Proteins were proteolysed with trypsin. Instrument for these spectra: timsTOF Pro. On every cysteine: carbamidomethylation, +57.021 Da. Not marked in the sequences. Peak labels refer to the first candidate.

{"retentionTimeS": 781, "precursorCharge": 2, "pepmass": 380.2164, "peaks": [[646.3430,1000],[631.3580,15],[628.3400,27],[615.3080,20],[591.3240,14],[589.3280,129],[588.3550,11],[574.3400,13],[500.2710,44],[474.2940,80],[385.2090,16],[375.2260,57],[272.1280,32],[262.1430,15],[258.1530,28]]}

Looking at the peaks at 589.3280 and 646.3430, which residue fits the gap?
It works out to 57.0150, which fits glycine (G) (residue mass 57.0215).

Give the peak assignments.
262.1430: y2, 375.2260: y3, 474.2940: y4, 589.3280: y5, 646.3430: y6, 385.2090: b4, 628.3400: y6-H2O, 272.1280: int GDV

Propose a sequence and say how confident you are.
IGDVLDK
Certainty: 0.98

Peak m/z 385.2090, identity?
Ion: b4. m/z: 385.2090. Corresponds to the first 4 residues (IGDV), charge 1+.

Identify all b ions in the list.
b4.

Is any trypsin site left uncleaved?
No missed cleavages.